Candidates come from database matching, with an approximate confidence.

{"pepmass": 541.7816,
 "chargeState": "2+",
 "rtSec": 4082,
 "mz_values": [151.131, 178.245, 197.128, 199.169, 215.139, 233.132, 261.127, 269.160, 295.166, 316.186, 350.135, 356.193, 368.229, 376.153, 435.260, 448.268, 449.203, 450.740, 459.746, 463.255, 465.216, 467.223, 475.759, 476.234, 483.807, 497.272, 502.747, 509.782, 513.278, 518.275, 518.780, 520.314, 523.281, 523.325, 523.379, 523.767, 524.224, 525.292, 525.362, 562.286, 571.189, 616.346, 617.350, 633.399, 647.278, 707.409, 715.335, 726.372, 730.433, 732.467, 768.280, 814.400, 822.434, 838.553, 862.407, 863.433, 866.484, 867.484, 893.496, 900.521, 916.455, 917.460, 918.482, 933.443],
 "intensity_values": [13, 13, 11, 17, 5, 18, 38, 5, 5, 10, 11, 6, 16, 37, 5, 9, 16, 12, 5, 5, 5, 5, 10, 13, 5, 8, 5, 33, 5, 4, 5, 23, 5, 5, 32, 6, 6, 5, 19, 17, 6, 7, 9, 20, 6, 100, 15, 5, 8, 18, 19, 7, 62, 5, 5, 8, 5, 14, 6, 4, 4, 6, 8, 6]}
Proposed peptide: M[Oxidation]LDPLEVHL, probability 0.99
Mods: oxidation on M1
Elemental formula: C48H79N11O15S
Monoisotopic mass: 1081.5478 Da
Error: +0.8 ppm
Intensity explained: 45%
Cleavages seen: 6 of 8
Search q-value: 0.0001
Fragment matches: 197.13 b2-CH4SO, 233.13 a2, 261.13 b2, 269.16 y2, 368.23 y3, 376.15 b3, 467.22 b8-H2O++, 476.23 b8++, 497.27 y4, 509.78 precursor-CH4SO++, 707.41 y6, 715.34 b6, 814.40 b7, 822.43 y7, 933.44 b8-H2O

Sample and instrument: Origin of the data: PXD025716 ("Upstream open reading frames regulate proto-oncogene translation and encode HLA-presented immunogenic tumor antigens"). Sample organism: Homo sapiens. Immunopeptidome study searching for HLA class I ligands derived from upstream open reading frames (uORFs) in malignant and benign tissues to find tumor-associated antigens. This deposit holds only benign CD34-enriched hematopoietic progenitor cells from five donors, each measured in 3 to 5 technical replicate injections. The sample: material: CD34-enriched hematopoietic progenitor cells from mobilized blood; clinical group: benign (no hematological malignancy); extract: HLA class I peptides (W6/32 immunoaffinity); method: nano-LC-MS/MS, Orbitrap Fusion Lumos, CID, positive. Protease treatment was omitted before the peptides were measured. Spectra were acquired by CID fragmentation.